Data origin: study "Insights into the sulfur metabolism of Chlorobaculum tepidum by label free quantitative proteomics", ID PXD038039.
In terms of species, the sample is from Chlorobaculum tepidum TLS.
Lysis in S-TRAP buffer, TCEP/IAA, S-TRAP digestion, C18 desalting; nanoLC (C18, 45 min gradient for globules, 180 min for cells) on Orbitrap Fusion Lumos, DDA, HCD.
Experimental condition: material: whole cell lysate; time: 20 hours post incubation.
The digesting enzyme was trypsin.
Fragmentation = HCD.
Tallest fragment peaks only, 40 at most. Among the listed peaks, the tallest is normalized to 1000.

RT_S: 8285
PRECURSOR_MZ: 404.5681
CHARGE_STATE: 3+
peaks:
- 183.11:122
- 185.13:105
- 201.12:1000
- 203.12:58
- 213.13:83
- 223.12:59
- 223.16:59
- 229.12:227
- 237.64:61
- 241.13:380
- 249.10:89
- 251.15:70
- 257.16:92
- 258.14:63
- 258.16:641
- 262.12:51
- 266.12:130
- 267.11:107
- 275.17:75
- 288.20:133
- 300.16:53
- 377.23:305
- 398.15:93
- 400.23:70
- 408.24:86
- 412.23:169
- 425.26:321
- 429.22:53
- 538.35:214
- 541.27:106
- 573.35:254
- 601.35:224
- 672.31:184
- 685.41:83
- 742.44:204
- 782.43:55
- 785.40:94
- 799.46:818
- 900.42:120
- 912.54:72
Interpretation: LADLGGFIHIR, 99%
PTMs: none; Chemical formula: C56H90N16O14; Calculated mass: 1210.6822 Da; Bonds covered: 8 of 10; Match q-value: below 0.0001; Source protein: Aminoglycoside phosphotransferase domain-containing protein (CT0831, Q8KE59); Neutral mass: 1210.682 Da; Stretches of unproven order: L1-A2, I10-R11
Peaks accounted for: 185.13 (b2) | 213.13 (y3++) | 262.12 (internal GGF) | 288.20 (y2) | 300.16 (b3) | 400.23 (y7++) | 408.24 (y3-NH3) | 425.26 (y3) | 538.35 (y4) | 685.41 (y5) | 742.44 (y6) | 782.43 (y7-NH3) | 799.46 (y7) | 912.54 (y8)